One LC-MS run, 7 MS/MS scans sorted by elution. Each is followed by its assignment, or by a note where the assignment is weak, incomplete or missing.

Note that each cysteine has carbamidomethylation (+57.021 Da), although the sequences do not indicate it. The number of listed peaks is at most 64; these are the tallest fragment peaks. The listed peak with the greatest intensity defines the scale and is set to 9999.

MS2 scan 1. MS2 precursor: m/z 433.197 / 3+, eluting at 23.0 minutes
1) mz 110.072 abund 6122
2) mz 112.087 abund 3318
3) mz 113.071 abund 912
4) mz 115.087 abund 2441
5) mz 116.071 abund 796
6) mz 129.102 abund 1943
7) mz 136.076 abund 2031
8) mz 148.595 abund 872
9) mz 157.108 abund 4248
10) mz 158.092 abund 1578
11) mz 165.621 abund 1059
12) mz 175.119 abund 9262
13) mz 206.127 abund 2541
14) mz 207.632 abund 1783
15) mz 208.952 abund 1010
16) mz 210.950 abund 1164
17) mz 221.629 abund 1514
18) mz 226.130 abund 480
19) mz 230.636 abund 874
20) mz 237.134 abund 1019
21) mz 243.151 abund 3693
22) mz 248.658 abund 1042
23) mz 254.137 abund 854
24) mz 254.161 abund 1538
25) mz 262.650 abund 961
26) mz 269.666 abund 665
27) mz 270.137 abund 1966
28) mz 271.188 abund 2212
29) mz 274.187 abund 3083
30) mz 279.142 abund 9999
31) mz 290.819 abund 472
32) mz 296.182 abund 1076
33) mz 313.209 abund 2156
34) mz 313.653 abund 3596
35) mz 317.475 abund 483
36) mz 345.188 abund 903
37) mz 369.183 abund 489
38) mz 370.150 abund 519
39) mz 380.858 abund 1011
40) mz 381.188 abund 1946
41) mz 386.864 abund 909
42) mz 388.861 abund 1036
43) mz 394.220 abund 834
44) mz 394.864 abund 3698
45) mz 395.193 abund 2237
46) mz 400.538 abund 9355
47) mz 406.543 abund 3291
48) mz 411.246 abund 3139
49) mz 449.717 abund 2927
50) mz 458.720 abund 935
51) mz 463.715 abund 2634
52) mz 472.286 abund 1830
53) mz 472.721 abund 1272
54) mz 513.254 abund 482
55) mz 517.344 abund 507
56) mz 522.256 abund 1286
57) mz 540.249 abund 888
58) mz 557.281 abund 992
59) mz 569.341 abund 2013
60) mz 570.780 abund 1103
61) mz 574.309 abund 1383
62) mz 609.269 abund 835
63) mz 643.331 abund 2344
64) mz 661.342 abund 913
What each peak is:
mz,ion
175.119,y1
274.187,y2
411.246,y3
206.127,y3++
574.309,y4
313.209,b2
157.108,b2++
221.629,b3++
557.281,b4
279.142,b4++
158.092,y1-NH3
394.220,y3-NH3
643.331,y5-H3PO4
522.256,y8-H3PO4++
296.182,b2-NH3
148.595,b2-NH3++
540.249,b4-NH3
270.137,b4-H2O++
313.653,b5-H3PO4++
463.715,b7-H3PO4++
513.254,b8-H3PO4++
400.538,p-H3PO4+++
237.134,int. HV
110.072,immonium H
112.087,immonium R-NH3
136.076,immonium Y
Putative peptide: RREDS[+79.9663]YHVR
Confidence in the match: 99%
Lower-ranked matches: none in contention
Monoisotopic mass: 1296.5724 Da; Observed mass: 1296.569 Da; Order not shown by the fragments: none

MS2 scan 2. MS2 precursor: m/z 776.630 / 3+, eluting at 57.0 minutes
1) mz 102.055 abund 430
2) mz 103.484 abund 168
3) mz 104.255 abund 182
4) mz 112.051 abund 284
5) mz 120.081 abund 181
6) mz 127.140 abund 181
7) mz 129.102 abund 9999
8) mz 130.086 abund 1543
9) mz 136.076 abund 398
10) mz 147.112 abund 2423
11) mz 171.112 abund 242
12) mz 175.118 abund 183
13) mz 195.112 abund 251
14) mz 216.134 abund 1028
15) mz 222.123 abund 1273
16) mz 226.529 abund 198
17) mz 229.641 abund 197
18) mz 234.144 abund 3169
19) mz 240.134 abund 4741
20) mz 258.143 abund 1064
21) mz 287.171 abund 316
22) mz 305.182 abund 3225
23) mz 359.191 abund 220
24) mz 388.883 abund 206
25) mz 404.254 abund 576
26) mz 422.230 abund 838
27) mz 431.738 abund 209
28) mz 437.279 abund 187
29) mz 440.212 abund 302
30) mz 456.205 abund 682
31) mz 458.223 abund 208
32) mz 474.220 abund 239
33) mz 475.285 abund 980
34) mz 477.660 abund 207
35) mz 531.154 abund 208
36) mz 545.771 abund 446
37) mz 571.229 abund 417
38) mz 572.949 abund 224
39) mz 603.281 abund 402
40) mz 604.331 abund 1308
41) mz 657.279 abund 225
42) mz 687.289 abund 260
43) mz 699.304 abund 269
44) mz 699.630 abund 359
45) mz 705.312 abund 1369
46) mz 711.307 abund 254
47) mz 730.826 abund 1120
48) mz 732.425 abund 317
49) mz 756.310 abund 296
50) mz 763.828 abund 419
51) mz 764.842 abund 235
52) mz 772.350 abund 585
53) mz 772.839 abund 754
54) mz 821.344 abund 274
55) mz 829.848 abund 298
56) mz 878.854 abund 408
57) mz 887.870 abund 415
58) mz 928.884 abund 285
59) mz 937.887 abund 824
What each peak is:
mz,ion
147.112,y1
234.144,y2
305.182,y3
404.254,y4
475.285,y5
604.331,y6
732.425,y7
545.771,y10++
603.281,y11++
258.143,b2
359.191,b3
474.220,b4
129.102,y1-H2O
130.086,y1-NH3
216.134,y2-H2O
287.171,y3-H2O
422.230,y8-H2O++
730.826,y14-H3PO4++
821.344,y15-H3PO4++
878.854,y16-H3PO4++
240.134,b2-H2O
456.205,b4-H2O
571.229,b5-H2O
102.055,a1
171.112,int. AV
458.223,int. EKEA
Putative peptide: EKTDDT[+79.9663]S[+79.9663]GEDNDEKEAVASK
Confidence in the match: 99%
Lower-ranked matches: none in contention
Monoisotopic mass: 2326.8727 Da; Observed mass: 2326.868 Da; Order not shown by the fragments: E1-K2, D5-E9, N11-E13

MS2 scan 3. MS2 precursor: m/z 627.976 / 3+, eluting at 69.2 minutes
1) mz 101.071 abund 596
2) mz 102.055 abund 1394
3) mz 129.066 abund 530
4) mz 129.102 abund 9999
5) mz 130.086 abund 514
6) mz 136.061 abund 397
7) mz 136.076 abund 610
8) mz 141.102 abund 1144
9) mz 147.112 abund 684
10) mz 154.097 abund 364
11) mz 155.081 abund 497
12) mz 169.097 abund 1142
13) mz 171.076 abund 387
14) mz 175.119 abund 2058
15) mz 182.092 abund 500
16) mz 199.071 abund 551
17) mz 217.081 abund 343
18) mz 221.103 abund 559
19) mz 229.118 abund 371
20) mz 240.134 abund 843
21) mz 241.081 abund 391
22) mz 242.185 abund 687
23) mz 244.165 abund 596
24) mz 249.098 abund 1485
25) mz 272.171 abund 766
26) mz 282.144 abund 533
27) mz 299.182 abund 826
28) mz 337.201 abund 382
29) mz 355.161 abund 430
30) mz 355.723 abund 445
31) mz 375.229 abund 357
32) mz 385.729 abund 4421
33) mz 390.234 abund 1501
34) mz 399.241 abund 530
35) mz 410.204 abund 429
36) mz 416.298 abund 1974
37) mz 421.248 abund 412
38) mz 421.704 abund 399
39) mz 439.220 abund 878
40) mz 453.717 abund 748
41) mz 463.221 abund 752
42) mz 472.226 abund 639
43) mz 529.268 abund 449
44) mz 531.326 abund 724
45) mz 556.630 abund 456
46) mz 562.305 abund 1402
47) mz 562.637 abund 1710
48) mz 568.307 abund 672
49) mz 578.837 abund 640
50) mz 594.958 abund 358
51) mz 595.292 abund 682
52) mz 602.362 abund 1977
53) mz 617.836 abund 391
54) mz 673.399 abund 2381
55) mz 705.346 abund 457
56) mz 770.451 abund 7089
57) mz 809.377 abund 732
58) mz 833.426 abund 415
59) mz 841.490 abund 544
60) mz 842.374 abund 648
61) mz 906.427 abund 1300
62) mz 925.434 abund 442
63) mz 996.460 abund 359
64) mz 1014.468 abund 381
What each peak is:
mz,ion
175.119,y1
416.298,y3
531.326,y4
602.362,y5
673.399,y6
337.201,y6++
770.451,y7
385.729,y7++
841.490,y8
421.248,y8++
242.185,b2
141.102,b3-H2O++
421.704,b10-H3PO4++
472.226,b11-H3PO4++
240.134,int. APA
355.161,int. PAAD
Putative peptide: LKGSGAS[+79.9663]SGDTAPAADKLR
Confidence in the match: 40%
Lower-ranked matches: LKGSGASS[+79.9663]GDTAPAADKLR, 30%; LKGS[+79.9663]GASSGDTAPAADKLR, 25%
Observed mass: 1880.906 Da

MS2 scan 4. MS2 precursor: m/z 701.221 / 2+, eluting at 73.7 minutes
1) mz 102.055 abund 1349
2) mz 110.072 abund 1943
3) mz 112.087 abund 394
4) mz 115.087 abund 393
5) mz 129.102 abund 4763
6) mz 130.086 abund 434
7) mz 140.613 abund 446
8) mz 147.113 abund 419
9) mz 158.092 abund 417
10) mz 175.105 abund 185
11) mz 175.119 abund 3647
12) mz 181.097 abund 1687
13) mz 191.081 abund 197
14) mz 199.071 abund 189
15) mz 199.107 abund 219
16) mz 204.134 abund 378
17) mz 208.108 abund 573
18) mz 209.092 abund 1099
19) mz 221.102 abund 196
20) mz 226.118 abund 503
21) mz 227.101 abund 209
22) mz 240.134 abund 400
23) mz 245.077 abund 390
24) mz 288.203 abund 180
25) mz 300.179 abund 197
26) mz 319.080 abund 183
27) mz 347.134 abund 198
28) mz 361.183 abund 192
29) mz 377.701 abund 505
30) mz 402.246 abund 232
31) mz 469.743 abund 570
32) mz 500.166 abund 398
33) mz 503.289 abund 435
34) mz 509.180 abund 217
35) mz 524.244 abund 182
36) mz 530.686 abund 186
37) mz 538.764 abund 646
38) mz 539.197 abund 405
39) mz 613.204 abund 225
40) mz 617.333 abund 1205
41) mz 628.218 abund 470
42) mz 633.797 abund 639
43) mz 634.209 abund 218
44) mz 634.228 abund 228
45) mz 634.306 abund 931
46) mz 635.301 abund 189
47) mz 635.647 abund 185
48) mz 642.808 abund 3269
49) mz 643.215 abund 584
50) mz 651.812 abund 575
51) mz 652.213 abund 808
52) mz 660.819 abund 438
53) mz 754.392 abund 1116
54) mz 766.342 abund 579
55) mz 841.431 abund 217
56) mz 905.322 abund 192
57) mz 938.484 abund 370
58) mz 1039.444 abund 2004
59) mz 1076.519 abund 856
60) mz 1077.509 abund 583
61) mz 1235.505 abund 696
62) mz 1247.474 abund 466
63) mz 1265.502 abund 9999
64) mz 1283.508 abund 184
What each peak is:
mz,ion
175.119,y1
361.183,y3
524.244,y4
766.342,y6
158.092,y1-NH3
102.055,immonium E
112.087,immonium R-NH3
Putative peptide: S[+79.9663]DS[+79.9663]GEQNYGER
Confidence in the match: 90%
Lower-ranked matches: none in contention
Monoisotopic mass: 1400.4283 Da; Observed mass: 1400.427 Da; Order not shown by the fragments: S1-E5, Q6-N7, G9-E10

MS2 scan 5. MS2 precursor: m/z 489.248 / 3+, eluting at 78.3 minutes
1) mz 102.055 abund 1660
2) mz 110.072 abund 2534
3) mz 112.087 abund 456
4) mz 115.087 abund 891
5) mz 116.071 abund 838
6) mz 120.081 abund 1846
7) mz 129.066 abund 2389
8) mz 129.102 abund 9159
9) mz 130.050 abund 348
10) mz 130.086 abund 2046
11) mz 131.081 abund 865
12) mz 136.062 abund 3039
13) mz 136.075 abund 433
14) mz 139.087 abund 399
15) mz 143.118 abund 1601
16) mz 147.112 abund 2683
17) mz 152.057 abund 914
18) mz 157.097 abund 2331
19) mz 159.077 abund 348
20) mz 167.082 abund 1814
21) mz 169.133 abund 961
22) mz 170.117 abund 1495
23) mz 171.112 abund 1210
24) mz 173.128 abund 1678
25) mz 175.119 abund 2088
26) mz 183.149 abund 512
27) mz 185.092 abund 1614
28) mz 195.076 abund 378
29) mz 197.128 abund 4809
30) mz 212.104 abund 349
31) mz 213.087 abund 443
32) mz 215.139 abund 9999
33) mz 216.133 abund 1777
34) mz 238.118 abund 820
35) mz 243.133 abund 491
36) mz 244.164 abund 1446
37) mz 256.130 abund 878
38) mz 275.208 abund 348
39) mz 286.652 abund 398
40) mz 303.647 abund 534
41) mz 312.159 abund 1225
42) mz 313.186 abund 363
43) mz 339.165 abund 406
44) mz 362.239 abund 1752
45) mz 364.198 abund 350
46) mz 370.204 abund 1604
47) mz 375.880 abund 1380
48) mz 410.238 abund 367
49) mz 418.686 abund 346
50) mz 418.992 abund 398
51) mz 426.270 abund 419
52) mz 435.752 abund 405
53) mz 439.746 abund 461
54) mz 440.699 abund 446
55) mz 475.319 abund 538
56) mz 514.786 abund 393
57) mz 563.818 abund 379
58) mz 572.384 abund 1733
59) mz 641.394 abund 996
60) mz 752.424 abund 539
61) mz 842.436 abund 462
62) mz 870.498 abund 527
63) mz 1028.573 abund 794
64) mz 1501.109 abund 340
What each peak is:
mz,ion
147.112,y1
275.208,y2
362.239,y3
475.319,y4
572.384,y5
243.133,b2
129.102,y1-H2O
130.086,y1-NH3
641.394,y6-H3PO4
870.498,y8-H3PO4
435.752,y8-H3PO4++
1028.573,y10-H3PO4
514.786,y10-H3PO4++
102.055,a1
215.139,a2
238.118,int. PSA-H2O
256.130,int. PSA
426.270,int. PISK
Putative peptide: EIPSATQS[+79.9663]PISKK
Confidence in the match: 90%
Lower-ranked matches: EIPSAT[+79.9663]QSPISKK, 5%
Monoisotopic mass: 1464.7225 Da; Observed mass: 1464.722 Da; Order not shown by the fragments: E1-I2, P3-S8

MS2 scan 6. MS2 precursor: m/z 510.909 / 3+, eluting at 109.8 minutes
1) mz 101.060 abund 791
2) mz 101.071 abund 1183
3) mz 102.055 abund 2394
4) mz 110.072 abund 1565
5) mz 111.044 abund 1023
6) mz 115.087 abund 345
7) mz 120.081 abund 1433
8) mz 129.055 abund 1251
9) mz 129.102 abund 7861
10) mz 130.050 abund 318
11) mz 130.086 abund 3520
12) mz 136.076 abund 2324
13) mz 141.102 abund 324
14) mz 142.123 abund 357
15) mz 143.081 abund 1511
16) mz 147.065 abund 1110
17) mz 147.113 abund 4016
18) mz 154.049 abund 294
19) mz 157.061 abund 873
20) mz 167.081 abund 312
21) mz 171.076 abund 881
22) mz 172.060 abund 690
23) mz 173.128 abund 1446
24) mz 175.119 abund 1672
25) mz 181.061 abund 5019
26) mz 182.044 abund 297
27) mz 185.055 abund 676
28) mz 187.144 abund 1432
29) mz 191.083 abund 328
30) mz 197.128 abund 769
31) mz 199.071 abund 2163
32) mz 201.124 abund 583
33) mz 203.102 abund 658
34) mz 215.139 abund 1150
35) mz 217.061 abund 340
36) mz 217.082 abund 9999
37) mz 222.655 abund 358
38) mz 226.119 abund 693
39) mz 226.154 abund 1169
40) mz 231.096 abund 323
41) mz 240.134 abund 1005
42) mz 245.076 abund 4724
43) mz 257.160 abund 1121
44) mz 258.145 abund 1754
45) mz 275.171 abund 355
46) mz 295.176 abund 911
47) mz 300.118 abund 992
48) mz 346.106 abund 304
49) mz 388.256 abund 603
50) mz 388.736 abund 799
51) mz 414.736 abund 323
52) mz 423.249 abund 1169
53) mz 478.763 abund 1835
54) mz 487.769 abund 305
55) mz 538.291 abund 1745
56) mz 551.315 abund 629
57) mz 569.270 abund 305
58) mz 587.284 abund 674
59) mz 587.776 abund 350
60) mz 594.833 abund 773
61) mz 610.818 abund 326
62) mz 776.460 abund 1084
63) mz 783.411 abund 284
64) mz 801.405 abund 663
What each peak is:
mz,ion
147.113,y1
275.171,y2
388.256,y3
551.315,y4
776.460,y6
388.736,y6++
587.284,y9++
245.076,b2
129.102,y1-H2O
130.086,y1-NH3
257.160,y2-H2O
258.145,y2-NH3
423.249,y7-H3PO4++
487.769,y8-H3PO4++
538.291,y9-H3PO4++
594.833,y10-H3PO4++
217.082,a2
101.071,immonium Q
102.055,immonium E
136.076,immonium Y
Putative peptide: DELTES[+79.9663]PKYIQK
Confidence in the match: 98%
Lower-ranked matches: none in contention
Monoisotopic mass: 1529.7015 Da; Observed mass: 1529.705 Da; Order not shown by the fragments: D1-E2, T4-S6, P7-K8

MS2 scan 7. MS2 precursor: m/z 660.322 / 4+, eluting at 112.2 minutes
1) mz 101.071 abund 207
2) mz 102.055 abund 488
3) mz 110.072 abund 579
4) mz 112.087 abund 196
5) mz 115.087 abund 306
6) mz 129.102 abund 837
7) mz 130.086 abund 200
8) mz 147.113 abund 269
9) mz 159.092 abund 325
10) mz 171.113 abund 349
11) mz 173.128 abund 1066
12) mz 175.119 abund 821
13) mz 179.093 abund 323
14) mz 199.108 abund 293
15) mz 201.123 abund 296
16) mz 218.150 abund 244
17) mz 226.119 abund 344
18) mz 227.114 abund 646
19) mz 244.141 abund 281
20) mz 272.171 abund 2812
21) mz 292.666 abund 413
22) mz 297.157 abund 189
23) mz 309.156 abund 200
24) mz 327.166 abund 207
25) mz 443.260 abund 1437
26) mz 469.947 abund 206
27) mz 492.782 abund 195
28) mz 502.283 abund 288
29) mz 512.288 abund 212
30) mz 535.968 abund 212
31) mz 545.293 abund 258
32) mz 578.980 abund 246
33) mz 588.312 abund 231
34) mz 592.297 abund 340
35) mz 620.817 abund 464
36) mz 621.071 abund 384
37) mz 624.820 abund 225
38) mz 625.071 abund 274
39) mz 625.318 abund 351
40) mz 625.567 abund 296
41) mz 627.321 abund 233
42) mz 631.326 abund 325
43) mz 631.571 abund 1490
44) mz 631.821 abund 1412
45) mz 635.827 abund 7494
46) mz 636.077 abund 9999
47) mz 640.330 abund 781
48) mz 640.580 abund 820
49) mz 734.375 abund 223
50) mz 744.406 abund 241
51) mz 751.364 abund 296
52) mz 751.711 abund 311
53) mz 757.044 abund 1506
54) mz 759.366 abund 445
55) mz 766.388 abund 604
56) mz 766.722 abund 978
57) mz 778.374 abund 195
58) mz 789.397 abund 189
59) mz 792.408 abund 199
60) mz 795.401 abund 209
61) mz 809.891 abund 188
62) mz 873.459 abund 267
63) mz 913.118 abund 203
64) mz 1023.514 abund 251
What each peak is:
mz,ion
175.119,y1
272.171,y2
244.141,b2
292.666,b5++
512.288,b10++
502.283,b14+++
545.293,b15+++
588.312,b16+++
592.297,y6-H3PO4
778.374,y7-H3PO4
759.366,y13-H3PO4++
809.891,y14-H3PO4++
227.114,b2-NH3
792.408,b8-NH3
744.406,b14-NH3++
1023.514,b19-NH3++
635.827,p-H3PO4++++
226.119,int. GPA
102.055,immonium E
110.072,immonium H
112.087,immonium R-NH3
159.092,immonium W
636.077,p-H3PO4++++ 13C
Putative peptide: SRPSRGPALTPIRDEEWGGHS[+79.9663]PR
Confidence in the match: 90%
Lower-ranked matches: none in contention
Monoisotopic mass: 2637.2561 Da; Observed mass: 2637.259 Da; Order not shown by the fragments: S1-R2, P3-R5, G6-T10, P11-D14, W17-S21

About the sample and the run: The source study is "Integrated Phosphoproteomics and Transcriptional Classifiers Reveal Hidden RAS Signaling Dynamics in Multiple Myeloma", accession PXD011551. The sample was taken from Homo sapiens. The sample: health: multiple myeloma; strain: AMO-1; extract: phosphopeptide enrichment (Fe3+-IMAC). Digest: trypsin. Instrument and fragmentation method: Q Exactive Plus, HCD.